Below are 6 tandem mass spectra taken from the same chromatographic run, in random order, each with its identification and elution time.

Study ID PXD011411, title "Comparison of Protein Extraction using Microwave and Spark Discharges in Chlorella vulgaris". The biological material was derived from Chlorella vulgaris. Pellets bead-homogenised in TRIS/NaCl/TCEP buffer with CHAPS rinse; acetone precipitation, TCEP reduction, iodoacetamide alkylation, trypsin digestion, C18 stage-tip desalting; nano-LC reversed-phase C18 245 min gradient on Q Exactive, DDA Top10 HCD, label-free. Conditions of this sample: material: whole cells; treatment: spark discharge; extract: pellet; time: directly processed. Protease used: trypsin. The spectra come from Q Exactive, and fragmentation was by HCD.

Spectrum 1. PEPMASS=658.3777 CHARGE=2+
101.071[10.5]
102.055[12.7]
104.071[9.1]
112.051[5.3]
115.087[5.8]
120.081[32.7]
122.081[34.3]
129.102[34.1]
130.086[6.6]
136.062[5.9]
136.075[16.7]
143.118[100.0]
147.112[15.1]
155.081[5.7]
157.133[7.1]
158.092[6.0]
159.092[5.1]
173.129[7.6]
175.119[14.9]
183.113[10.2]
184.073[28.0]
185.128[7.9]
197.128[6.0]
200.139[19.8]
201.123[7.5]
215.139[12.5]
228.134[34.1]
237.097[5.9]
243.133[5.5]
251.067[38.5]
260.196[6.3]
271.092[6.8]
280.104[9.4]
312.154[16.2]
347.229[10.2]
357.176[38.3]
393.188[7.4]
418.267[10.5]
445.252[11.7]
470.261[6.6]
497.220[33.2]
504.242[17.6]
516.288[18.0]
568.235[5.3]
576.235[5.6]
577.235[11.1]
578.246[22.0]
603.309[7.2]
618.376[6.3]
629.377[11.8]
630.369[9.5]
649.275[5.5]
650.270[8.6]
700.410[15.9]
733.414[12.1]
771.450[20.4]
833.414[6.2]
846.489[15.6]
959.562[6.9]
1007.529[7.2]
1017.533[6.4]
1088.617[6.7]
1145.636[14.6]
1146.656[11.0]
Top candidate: (+57.02)-LGELLDTVASLK, fairly high
Labelled peaks:
101.071[10.5] <n/a>
102.055[12.7] <imm. E>
104.071[9.1] <n/a>
112.051[5.3] <n/a>
115.087[5.8] <n/a>
120.081[32.7] <n/a>
122.081[34.3] <n/a>
129.102[34.1] <y1-H2O>
130.086[6.6] <y1-NH3>
136.062[5.9] <n/a>
136.075[16.7] <n/a>
143.118[100.0] <a1>
147.112[15.1] <y1>
155.081[5.7] <n/a>
157.133[7.1] <n/a>
158.092[6.0] <n/a>
159.092[5.1] <n/a>
173.129[7.6] <n/a>
175.119[14.9] <n/a>
183.113[10.2] <n/a>
184.073[28.0] <n/a>
185.128[7.9] <n/a>
197.128[6.0] <n/a>
200.139[19.8] <a2>
201.123[7.5] <n/a>
215.139[12.5] <n/a>
228.134[34.1] <b2>
237.097[5.9] <n/a>
243.133[5.5] <n/a>
251.067[38.5] <n/a>
260.196[6.3] <y2>
271.092[6.8] <n/a>
280.104[9.4] <n/a>
312.154[16.2] <n/a>
347.229[10.2] <y3>
357.176[38.3] <b3>
393.188[7.4] <n/a>
418.267[10.5] <y4>
445.252[11.7] <n/a>
470.261[6.6] <b4>
497.220[33.2] <n/a>
504.242[17.6] <n/a>
516.288[18.0] <n/a>
568.235[5.3] <n/a>
576.235[5.6] <n/a>
577.235[11.1] <n/a>
578.246[22.0] <n/a>
603.309[7.2] <n/a>
618.376[6.3] <y6>
629.377[11.8] <n/a>
630.369[9.5] <n/a>
649.275[5.5] <n/a>
650.270[8.6] <n/a>
700.410[15.9] <n/a>
733.414[12.1] <y7>
771.450[20.4] <n/a>
833.414[6.2] <n/a>
846.489[15.6] <y8>
959.562[6.9] <y9>
1007.529[7.2] <n/a>
1017.533[6.4] <n/a>
1088.617[6.7] <y10>
1145.636[14.6] <y11>
1146.656[11.0] <n/a>
Recorded at 122.9 min

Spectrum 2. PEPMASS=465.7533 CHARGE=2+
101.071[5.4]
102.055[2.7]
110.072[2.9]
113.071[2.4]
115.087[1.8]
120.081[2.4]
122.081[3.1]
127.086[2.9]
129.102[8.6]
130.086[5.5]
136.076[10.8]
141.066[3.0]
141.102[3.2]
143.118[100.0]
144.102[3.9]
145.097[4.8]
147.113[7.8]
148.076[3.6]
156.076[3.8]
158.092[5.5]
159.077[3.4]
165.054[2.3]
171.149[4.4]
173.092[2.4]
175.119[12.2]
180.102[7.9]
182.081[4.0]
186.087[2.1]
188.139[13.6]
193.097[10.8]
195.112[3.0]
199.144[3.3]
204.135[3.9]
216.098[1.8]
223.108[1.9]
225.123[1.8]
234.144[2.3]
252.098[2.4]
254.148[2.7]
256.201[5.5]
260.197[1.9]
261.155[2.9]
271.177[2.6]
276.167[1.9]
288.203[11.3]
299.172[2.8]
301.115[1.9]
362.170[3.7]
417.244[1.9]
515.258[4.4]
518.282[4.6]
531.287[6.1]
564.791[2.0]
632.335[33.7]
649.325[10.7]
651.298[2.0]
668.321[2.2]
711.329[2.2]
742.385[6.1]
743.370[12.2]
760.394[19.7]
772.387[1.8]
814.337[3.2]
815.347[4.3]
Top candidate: (+57.02)-LQTNELR, fairly high
Labelled peaks:
101.071[5.4] <imm. Q>
102.055[2.7] <imm. E>
110.072[2.9] <n/a>
113.071[2.4] <n/a>
115.087[1.8] <n/a>
120.081[2.4] <n/a>
122.081[3.1] <n/a>
127.086[2.9] <n/a>
129.102[8.6] <n/a>
130.086[5.5] <n/a>
136.076[10.8] <n/a>
141.066[3.0] <n/a>
141.102[3.2] <n/a>
143.118[100.0] <a1>
144.102[3.9] <n/a>
145.097[4.8] <n/a>
147.113[7.8] <n/a>
148.076[3.6] <n/a>
156.076[3.8] <n/a>
158.092[5.5] <y1-NH3>
159.077[3.4] <n/a>
165.054[2.3] <n/a>
171.149[4.4] <n/a>
173.092[2.4] <n/a>
175.119[12.2] <y1>
180.102[7.9] <n/a>
182.081[4.0] <n/a>
186.087[2.1] <n/a>
188.139[13.6] <n/a>
193.097[10.8] <n/a>
195.112[3.0] <n/a>
199.144[3.3] <n/a>
204.135[3.9] <n/a>
216.098[1.8] <int TN>
223.108[1.9] <n/a>
225.123[1.8] <n/a>
234.144[2.3] <n/a>
252.098[2.4] <n/a>
254.148[2.7] <n/a>
256.201[5.5] <n/a>
260.197[1.9] <n/a>
261.155[2.9] <n/a>
271.177[2.6] <a2>
276.167[1.9] <n/a>
288.203[11.3] <y2>
299.172[2.8] <b2>
301.115[1.9] <n/a>
362.170[3.7] <n/a>
417.244[1.9] <y3>
515.258[4.4] <n/a>
518.282[4.6] <n/a>
531.287[6.1] <y4>
564.791[2.0] <n/a>
632.335[33.7] <y5>
649.325[10.7] <n/a>
651.298[2.0] <n/a>
668.321[2.2] <n/a>
711.329[2.2] <n/a>
742.385[6.1] <y6-H2O>
743.370[12.2] <y6-NH3>
760.394[19.7] <y6>
772.387[1.8] <n/a>
814.337[3.2] <n/a>
815.347[4.3] <n/a>
Recorded at 27.8 min

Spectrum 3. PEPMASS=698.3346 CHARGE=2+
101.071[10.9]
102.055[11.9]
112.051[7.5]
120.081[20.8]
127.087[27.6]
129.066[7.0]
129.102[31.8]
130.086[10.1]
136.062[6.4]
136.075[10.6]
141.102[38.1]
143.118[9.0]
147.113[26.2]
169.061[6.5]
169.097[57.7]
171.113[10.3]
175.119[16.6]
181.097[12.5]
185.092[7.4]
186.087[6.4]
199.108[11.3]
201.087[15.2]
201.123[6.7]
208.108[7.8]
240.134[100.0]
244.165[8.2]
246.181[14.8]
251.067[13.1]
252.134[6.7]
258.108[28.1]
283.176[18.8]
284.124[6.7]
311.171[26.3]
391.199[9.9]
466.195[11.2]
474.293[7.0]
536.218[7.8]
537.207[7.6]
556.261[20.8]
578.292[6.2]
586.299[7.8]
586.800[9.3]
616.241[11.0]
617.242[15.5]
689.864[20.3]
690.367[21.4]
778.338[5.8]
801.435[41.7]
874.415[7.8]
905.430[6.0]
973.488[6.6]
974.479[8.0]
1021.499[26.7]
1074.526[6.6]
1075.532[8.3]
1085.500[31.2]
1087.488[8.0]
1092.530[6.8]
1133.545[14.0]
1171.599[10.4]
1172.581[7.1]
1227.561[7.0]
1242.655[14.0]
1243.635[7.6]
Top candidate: PAAAPSFSFEM(+15.99)PK, high
Labelled peaks:
101.071[10.9] <n/a>
102.055[11.9] <imm. E>
112.051[7.5] <n/a>
120.081[20.8] <imm. F>
127.087[27.6] <n/a>
129.066[7.0] <n/a>
129.102[31.8] <y1-H2O>
130.086[10.1] <y1-NH3>
136.062[6.4] <n/a>
136.075[10.6] <n/a>
141.102[38.1] <a2>
143.118[9.0] <n/a>
147.113[26.2] <y1>
169.061[6.5] <n/a>
169.097[57.7] <b2>
171.113[10.3] <n/a>
175.119[16.6] <n/a>
181.097[12.5] <n/a>
185.092[7.4] <n/a>
186.087[6.4] <n/a>
199.108[11.3] <n/a>
201.087[15.2] <n/a>
201.123[6.7] <n/a>
208.108[7.8] <n/a>
240.134[100.0] <b3>
244.165[8.2] <y2>
246.181[14.8] <n/a>
251.067[13.1] <n/a>
252.134[6.7] <n/a>
258.108[28.1] <n/a>
283.176[18.8] <a4>
284.124[6.7] <n/a>
311.171[26.3] <b4>
391.199[9.9] <y3>
466.195[11.2] <n/a>
474.293[7.0] <n/a>
536.218[7.8] <n/a>
537.207[7.6] <n/a>
556.261[20.8] <n/a>
578.292[6.2] <n/a>
586.299[7.8] <n/a>
586.800[9.3] <n/a>
616.241[11.0] <n/a>
617.242[15.5] <n/a>
689.864[20.3] <n/a>
690.367[21.4] <n/a>
778.338[5.8] <n/a>
801.435[41.7] <n/a>
874.415[7.8] <n/a>
905.430[6.0] <n/a>
973.488[6.6] <n/a>
974.479[8.0] <n/a>
1021.499[26.7] <y9-CH4SO>
1074.526[6.6] <n/a>
1075.532[8.3] <n/a>
1085.500[31.2] <y9>
1087.488[8.0] <n/a>
1092.530[6.8] <y10-CH4SO>
1133.545[14.0] <n/a>
1171.599[10.4] <n/a>
1172.581[7.1] <n/a>
1227.561[7.0] <y11>
1242.655[14.0] <n/a>
1243.635[7.6] <n/a>
Recorded at 73.8 min

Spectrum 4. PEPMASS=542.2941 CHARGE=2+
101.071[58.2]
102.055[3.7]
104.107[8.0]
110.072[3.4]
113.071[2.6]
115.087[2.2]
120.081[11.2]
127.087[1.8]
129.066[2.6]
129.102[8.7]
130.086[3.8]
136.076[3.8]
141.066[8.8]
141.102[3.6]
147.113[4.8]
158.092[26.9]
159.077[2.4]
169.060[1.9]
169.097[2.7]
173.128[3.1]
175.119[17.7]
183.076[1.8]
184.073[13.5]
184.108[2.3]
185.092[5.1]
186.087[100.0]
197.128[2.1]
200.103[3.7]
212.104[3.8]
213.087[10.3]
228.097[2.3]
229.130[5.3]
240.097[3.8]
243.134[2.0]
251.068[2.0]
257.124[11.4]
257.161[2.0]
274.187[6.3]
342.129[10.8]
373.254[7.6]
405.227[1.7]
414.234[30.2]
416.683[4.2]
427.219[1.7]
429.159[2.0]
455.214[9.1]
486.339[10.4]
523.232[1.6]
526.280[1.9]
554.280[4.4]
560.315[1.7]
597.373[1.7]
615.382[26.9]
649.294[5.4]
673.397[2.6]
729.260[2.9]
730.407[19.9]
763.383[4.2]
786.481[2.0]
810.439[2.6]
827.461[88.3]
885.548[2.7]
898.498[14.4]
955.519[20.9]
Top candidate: (+57.02)-AGAPDELVVR, fairly high
Labelled peaks:
101.071[58.2] <a1>
102.055[3.7] <imm. E>
104.107[8.0] <n/a>
110.072[3.4] <n/a>
113.071[2.6] <n/a>
115.087[2.2] <n/a>
120.081[11.2] <n/a>
127.087[1.8] <n/a>
129.066[2.6] <b1>
129.102[8.7] <n/a>
130.086[3.8] <n/a>
136.076[3.8] <n/a>
141.066[8.8] <n/a>
141.102[3.6] <int AP-CO>
147.113[4.8] <n/a>
158.092[26.9] <a2>
159.077[2.4] <n/a>
169.060[1.9] <n/a>
169.097[2.7] <int AP>
173.128[3.1] <n/a>
175.119[17.7] <y1>
183.076[1.8] <n/a>
184.073[13.5] <n/a>
184.108[2.3] <n/a>
185.092[5.1] <int PD-CO>
186.087[100.0] <b2>
197.128[2.1] <n/a>
200.103[3.7] <n/a>
212.104[3.8] <n/a>
213.087[10.3] <int PD>
228.097[2.3] <n/a>
229.130[5.3] <a3>
240.097[3.8] <n/a>
243.134[2.0] <int EL>
251.068[2.0] <n/a>
257.124[11.4] <b3>
257.161[2.0] <y2-NH3>
274.187[6.3] <y2>
342.129[10.8] <int PDE>
373.254[7.6] <y3>
405.227[1.7] <y7-H2O++>
414.234[30.2] <y7++>
416.683[4.2] <n/a>
427.219[1.7] <n/a>
429.159[2.0] <n/a>
455.214[9.1] <int PDEL>
486.339[10.4] <y4>
523.232[1.6] <n/a>
526.280[1.9] <n/a>
554.280[4.4] <int PDELV>
560.315[1.7] <n/a>
597.373[1.7] <y5-H2O>
615.382[26.9] <y5>
649.294[5.4] <n/a>
673.397[2.6] <n/a>
729.260[2.9] <n/a>
730.407[19.9] <y6>
763.383[4.2] <n/a>
786.481[2.0] <n/a>
810.439[2.6] <y7-NH3>
827.461[88.3] <y7>
885.548[2.7] <n/a>
898.498[14.4] <y8>
955.519[20.9] <y9>
Recorded at 52.1 min

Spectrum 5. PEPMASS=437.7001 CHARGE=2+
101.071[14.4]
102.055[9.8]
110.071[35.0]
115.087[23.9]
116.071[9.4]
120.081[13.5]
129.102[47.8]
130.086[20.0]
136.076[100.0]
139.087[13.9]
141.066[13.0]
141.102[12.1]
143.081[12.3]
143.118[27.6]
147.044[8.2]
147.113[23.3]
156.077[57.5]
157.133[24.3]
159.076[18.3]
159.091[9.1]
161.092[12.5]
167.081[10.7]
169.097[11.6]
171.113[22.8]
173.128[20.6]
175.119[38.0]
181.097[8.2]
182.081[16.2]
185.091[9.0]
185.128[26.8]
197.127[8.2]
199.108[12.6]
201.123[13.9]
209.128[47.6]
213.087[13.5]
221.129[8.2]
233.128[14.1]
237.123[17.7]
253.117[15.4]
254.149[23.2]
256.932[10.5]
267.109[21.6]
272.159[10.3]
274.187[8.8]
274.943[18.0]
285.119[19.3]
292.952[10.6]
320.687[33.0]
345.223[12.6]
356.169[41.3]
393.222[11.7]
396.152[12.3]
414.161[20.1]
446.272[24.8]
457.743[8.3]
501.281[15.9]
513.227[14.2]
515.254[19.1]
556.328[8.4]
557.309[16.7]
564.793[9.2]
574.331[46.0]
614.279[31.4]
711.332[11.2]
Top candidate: YPTVEEH, high
Labelled peaks:
101.071[14.4] <n/a>
102.055[9.8] <imm. E>
110.071[35.0] <imm. H>
115.087[23.9] <n/a>
116.071[9.4] <n/a>
120.081[13.5] <n/a>
129.102[47.8] <n/a>
130.086[20.0] <n/a>
136.076[100.0] <imm. Y>
139.087[13.9] <n/a>
141.066[13.0] <n/a>
141.102[12.1] <n/a>
143.081[12.3] <n/a>
143.118[27.6] <n/a>
147.044[8.2] <n/a>
147.113[23.3] <n/a>
156.077[57.5] <y1>
157.133[24.3] <n/a>
159.076[18.3] <n/a>
159.091[9.1] <n/a>
161.092[12.5] <n/a>
167.081[10.7] <n/a>
169.097[11.6] <n/a>
171.113[22.8] <n/a>
173.128[20.6] <n/a>
175.119[38.0] <n/a>
181.097[8.2] <n/a>
182.081[16.2] <n/a>
185.091[9.0] <n/a>
185.128[26.8] <n/a>
197.127[8.2] <n/a>
199.108[12.6] <n/a>
201.123[13.9] <n/a>
209.128[47.6] <n/a>
213.087[13.5] <n/a>
221.129[8.2] <n/a>
233.128[14.1] <a2>
237.123[17.7] <n/a>
253.117[15.4] <n/a>
254.149[23.2] <n/a>
256.932[10.5] <n/a>
267.109[21.6] <y2-H2O>
272.159[10.3] <n/a>
274.187[8.8] <n/a>
274.943[18.0] <n/a>
285.119[19.3] <y2>
292.952[10.6] <n/a>
320.687[33.0] <n/a>
345.223[12.6] <n/a>
356.169[41.3] <y6++>
393.222[11.7] <n/a>
396.152[12.3] <y3-H2O>
414.161[20.1] <y3>
446.272[24.8] <n/a>
457.743[8.3] <n/a>
501.281[15.9] <n/a>
513.227[14.2] <y4>
515.254[19.1] <n/a>
556.328[8.4] <n/a>
557.309[16.7] <n/a>
564.793[9.2] <n/a>
574.331[46.0] <n/a>
614.279[31.4] <y5>
711.332[11.2] <y6>
Recorded at 26.1 min

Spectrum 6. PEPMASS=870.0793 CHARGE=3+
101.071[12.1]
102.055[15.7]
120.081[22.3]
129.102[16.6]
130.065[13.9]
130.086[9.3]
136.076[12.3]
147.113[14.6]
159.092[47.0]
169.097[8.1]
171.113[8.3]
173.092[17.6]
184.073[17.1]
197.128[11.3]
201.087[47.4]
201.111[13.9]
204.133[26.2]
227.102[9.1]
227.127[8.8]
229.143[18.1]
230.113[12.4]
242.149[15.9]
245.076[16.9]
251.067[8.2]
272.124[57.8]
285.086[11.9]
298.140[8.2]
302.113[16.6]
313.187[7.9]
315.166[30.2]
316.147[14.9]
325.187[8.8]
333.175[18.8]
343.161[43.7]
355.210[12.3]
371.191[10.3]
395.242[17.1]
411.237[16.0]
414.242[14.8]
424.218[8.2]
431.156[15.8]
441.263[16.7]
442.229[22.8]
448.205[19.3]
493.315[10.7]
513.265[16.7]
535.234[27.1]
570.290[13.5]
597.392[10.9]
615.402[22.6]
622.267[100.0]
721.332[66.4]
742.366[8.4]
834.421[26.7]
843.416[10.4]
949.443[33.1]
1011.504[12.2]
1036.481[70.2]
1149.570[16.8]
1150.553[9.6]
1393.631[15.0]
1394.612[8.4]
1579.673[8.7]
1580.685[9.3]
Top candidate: AEAAVATQTSVWDELSDLVSSDEGK, high
Labelled peaks:
101.071[12.1] <imm. Q>
102.055[15.7] <imm. E>
120.081[22.3] <n/a>
129.102[16.6] <y1-H2O>
130.065[13.9] <n/a>
130.086[9.3] <y1-NH3>
136.076[12.3] <n/a>
147.113[14.6] <y1>
159.092[47.0] <imm. W>
169.097[8.1] <n/a>
171.113[8.3] <int AV>
173.092[17.6] <a2>
184.073[17.1] <n/a>
197.128[11.3] <n/a>
201.087[47.4] <b2>
201.111[13.9] <n/a>
204.133[26.2] <y2>
227.102[9.1] <n/a>
227.127[8.8] <n/a>
229.143[18.1] <n/a>
230.113[12.4] <int TQ>
242.149[15.9] <int AAV>
245.076[16.9] <int DE>
251.067[8.2] <n/a>
272.124[57.8] <b3>
285.086[11.9] <n/a>
298.140[8.2] <n/a>
302.113[16.6] <int WD>
313.187[7.9] <int AAVA>
315.166[30.2] <y3-H2O>
316.147[14.9] <y3-NH3>
325.187[8.8] <n/a>
333.175[18.8] <y3>
343.161[43.7] <b4>
355.210[12.3] <n/a>
371.191[10.3] <int EAAV>
395.242[17.1] <n/a>
411.237[16.0] <n/a>
414.242[14.8] <n/a>
424.218[8.2] <b5-H2O>
431.156[15.8] <int WDE>
441.263[16.7] <n/a>
442.229[22.8] <b5>
448.205[19.3] <y4>
493.315[10.7] <n/a>
513.265[16.7] <b6>
535.234[27.1] <y5>
570.290[13.5] <n/a>
597.392[10.9] <n/a>
615.402[22.6] <n/a>
622.267[100.0] <y6>
721.332[66.4] <y7>
742.366[8.4] <b8>
834.421[26.7] <y8>
843.416[10.4] <b9>
949.443[33.1] <y9>
1011.504[12.2] <b11-H2O>
1036.481[70.2] <y10>
1149.570[16.8] <y11>
1150.553[9.6] <n/a>
1393.631[15.0] <y13>
1394.612[8.4] <n/a>
1579.673[8.7] <n/a>
1580.685[9.3] <n/a>
Recorded at 157.1 min